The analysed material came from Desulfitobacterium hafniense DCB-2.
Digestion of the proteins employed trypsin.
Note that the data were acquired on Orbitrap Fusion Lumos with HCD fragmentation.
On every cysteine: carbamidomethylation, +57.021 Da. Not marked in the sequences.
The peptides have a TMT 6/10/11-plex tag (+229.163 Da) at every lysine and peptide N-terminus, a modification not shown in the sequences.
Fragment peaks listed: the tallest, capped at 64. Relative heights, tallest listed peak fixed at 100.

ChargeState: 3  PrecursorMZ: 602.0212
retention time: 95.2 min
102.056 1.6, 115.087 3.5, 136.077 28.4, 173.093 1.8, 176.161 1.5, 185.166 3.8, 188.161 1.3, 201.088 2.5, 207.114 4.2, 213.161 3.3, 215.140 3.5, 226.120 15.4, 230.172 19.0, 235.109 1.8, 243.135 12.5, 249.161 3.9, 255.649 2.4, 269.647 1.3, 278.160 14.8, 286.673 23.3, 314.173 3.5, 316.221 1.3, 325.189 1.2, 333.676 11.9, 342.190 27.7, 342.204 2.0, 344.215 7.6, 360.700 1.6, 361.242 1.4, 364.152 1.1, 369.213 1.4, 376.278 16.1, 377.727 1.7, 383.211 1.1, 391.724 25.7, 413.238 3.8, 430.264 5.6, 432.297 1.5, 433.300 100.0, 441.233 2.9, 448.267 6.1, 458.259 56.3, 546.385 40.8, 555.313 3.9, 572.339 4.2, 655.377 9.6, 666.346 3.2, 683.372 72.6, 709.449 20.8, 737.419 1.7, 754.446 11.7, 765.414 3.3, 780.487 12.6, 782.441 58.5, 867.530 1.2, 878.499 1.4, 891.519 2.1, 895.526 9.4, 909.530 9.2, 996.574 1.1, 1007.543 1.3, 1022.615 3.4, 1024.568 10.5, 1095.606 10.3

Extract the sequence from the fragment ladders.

The 3+ precursor ion, m/z 602.0212, has neutral mass 1803.042 Da.

y series | from C-terminus | start H2O + H+ (19.018):
y1 376.278: +357.260 = K(+229.16)
y2 433.300: +57.022 = G
y3 546.385: +113.085 = L/I
y4 709.449: +163.064 = Y
y5 780.487: +71.038 = A
y6 909.530: +129.043 = E
y7 1022.615: +113.085 = L/I
MH+ - last y ion: 781.43 = an unread stretch

The b ladder begins at 1.007 (a proton) and is read from the N-terminus:
b1 344.215: +343.208 = N with the terminal +229.16
b2 458.259: +114.044 = N
b3 555.313: +97.054 = P
b4 683.372: +128.059 = Q
b5 782.441: +99.069 = V
b6 895.526: +113.085 = L/I
b7 1024.568: +129.042 = E
b8 1095.606: +71.038 = A

Matched peptide: NNPQVIEAYLGK. Calculated mass: 1803.030 Da. Telling L from I takes more than these masses.

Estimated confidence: 99%
Fragment assignments:
y1	376.278
y2	433.300
y3	546.385
y4	709.449
y5	780.487
y6	909.530
y7	1022.615
b1	344.215
b2	458.259
b3	555.313
b4	683.372
b5	782.441
b6	895.526
b7	1024.568
b8	1095.606
y6-H2O	891.519
b2-NH3	441.233
b4-NH3	666.346
b5-NH3	765.414
b6-NH3	878.499
b7-NH3	1007.543
a1	316.221
a2	430.264
a4	655.377
a5	754.446
a6	867.530
a7	996.574
int(EA-CO)	173.093
int(VI-CO)	185.166
int(EA)	201.088
int(AY-CO)	207.114
int(VI)	213.161
int(IE-CO)	215.140
int(PQ)	226.120
int(AY)	235.109
int(IE)	243.135
int(IEA)	314.173
int(PQV)	325.189
int(VIE)	342.204
int(EAY)	364.152
Imm-E	102.056
Imm-Y	136.077
intact tag	230.172